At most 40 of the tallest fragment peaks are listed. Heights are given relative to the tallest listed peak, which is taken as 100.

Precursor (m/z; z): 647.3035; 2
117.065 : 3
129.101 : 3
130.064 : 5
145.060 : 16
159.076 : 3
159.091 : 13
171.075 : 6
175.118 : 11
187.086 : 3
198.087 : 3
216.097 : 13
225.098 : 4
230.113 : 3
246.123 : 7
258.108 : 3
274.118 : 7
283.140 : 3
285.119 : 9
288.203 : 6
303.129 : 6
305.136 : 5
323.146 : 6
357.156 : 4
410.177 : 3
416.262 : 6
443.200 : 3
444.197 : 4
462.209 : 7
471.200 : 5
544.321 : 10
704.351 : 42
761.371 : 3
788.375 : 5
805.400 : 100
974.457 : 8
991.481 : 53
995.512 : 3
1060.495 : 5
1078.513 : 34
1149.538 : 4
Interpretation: SGASWTC[Carbamidomethyl]QQLR, 0.99
PTMs: carbamidomethylation on C7 | Elemental formula: C53H84N18O18S | Explained intensity: 85% | Bonds covered: 9 of 10 | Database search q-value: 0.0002 | From protein: Large ribosomal subunit protein uL29m (Mrpl47, Q8K2Y7) | Taxon: Mus musculus | Precursor neutral mass: 1292.592 Da | Order not fixed by the main ion series: S1-G2
Annotated peaks: [(175.118, "y1"), (288.203, "y2"), (416.262, "y3"), (544.321, "y4"), (704.351, "y5"), (805.400, "y6"), (991.481, "y7"), (1078.513, "y8"), (1149.538, "y9"), (145.060, "b2"), (216.097, "b3"), (303.129, "b4"), (788.375, "y6-NH3"), (974.457, "y7-NH3"), (1060.495, "y8-H2O"), (198.087, "b3-H2O"), (285.119, "b4-H2O"), (471.200, "b5-H2O"), (117.065, "a2"), (159.076, "int(AS)"), (246.123, "int(SW-CO)"), (274.118, "int(SW)"), (159.091, "immonium W")]

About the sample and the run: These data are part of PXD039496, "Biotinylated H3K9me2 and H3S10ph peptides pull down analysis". Sample origin: Mus musculus. Conditions of this sample: strain: EGFP-SSC cell line; material: spermatogonial stem cell lysate; time: 48 h differentiation co-culture; extract: biotin-streptavidin peptide pull-down, on-bead digest. Proteins were proteolysed with trypsin. Instrument | Orbitrap Fusion Lumos. Where isotope peaks gave a fragment's charge, it was converted to its singly charged m/z.